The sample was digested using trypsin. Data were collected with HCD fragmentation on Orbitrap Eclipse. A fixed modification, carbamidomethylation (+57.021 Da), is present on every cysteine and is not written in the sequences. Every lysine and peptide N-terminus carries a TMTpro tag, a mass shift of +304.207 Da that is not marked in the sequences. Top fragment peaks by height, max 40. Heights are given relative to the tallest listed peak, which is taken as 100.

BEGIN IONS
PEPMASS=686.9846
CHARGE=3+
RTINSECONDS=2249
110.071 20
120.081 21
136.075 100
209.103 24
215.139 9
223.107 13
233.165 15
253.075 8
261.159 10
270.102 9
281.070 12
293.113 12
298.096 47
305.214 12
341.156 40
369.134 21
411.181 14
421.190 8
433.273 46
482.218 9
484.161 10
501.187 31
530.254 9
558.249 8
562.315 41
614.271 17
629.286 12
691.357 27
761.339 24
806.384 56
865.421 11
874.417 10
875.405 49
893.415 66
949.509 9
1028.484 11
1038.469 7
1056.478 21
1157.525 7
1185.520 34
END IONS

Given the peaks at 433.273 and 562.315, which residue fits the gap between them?
That is a gap of 129.042, so it matches glutamate (E) (residue mass 129.043).

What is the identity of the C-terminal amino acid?
That is asparagine (N).

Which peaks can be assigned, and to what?
y3	341.156
y4	501.187
y5	614.271
y6	761.339
y7	874.417
b1	433.273
b2	562.315
b3	691.357
b4	806.384
b5	893.415
b6	1056.478
b7	1185.520
y4-NH3	484.161
b5-H2O	875.405
b6-H2O	1038.469
a5	865.421
a6	1028.484
a7	1157.525
HA internal	209.103
IF-CO internal	233.165
IF internal	261.159
CH-CO internal	270.102
YE internal	293.113
CH internal	298.096
CHA internal	369.134
ICH internal	411.181
FIC internal	421.190
ICHA internal	482.218
FICH internal	558.249
imm(H)	110.071
imm(F)	120.081
imm(Y)	136.075
tag ion	305.214

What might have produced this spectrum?
QEEDSYEIFICHAN (secure, 99%)

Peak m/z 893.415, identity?
Assignment for m/z 893.415: b5, i.e. the first 5 residues (QEEDS), charge 1+.

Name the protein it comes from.
Serine/threonine-protein phosphatase PGAM5, mitochondrial (PGAM5, Q96HS1), residues 219 to 232.

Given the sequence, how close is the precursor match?
The error is -0.3 ppm relative to the theoretical m/z of 686.9848.